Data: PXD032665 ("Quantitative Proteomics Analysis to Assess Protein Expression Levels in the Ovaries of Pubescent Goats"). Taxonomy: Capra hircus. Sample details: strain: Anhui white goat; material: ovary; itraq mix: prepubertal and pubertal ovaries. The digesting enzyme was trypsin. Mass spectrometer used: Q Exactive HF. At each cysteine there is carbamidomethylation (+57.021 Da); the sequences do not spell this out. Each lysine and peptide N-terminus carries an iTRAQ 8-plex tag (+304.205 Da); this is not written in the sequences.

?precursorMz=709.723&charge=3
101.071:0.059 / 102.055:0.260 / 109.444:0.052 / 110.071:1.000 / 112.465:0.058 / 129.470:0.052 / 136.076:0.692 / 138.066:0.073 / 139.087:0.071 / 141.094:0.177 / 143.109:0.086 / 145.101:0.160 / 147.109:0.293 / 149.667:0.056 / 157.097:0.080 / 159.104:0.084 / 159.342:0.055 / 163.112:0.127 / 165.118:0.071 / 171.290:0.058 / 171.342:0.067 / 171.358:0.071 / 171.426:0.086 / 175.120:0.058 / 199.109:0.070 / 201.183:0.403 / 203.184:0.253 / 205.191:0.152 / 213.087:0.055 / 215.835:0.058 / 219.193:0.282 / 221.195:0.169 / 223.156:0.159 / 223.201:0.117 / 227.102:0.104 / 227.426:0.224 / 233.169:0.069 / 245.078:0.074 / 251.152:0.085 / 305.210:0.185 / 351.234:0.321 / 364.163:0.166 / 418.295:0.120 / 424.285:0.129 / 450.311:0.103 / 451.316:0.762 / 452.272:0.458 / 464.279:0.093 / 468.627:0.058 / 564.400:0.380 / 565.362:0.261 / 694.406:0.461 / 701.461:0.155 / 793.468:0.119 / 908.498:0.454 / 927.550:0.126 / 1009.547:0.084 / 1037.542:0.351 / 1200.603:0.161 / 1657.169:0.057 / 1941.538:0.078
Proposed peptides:
1. FLEVDEYPEHIK, probability 0.99
Formula: C85[13C]14H151N21[15N]2O28 | Calculated monoisotopic mass: 2126.1509 Da | Neutral mass: 2126.147 Da | Order not fixed by the main ion series: P8-E9
Fragment annotation:
- 110.071: imm. H
- 451.316: y1
- 136.076: imm. Y
- 694.406: b3
- 452.272: b1
- 908.498: b5
- 564.400: y2
- 1037.542: b6
- 351.234: y3++
- 565.362: b2
- 102.055: imm. E
- 305.210: intact tag
- 1200.603: b7
- 701.461: y3
- 424.285: a1
- 927.550: y5
- 793.468: b4
- 227.102: internal PE
- 464.279: y5++
- 1009.547: a6
- 245.078: internal DE